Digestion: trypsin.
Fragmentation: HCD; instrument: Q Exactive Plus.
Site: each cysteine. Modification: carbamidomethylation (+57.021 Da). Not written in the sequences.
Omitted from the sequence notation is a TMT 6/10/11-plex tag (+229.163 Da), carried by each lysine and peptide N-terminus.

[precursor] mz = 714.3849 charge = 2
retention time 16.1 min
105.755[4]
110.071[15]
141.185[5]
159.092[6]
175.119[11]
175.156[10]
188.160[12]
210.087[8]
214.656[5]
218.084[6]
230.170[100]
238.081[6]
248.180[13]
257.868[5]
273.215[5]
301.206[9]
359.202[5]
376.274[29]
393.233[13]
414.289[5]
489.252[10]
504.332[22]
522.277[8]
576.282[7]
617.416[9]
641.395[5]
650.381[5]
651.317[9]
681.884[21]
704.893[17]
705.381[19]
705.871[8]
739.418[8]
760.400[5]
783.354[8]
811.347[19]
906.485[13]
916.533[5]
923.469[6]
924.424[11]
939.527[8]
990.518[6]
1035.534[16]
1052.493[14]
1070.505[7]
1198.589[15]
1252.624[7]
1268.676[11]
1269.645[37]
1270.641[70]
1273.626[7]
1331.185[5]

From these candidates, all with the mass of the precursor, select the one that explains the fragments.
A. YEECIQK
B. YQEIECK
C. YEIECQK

A. Per candidate, the matched b and y ions number 11 for A, 4 for B and 8 for C.

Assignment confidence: very strong
Annotated peaks: 230.170 [tag ion], 376.274 [y1], 393.233 [b1], 504.332 [y2], 522.277 [b2], 617.416 [y3], 651.317 [b3], 705.381 [precursor-18^2+], 705.871 [precursor-17^2+], 783.354 [a4], 811.347 [b4], 906.485 [y5], 924.424 [b5], 1035.534 [y6], 1052.493 [b6]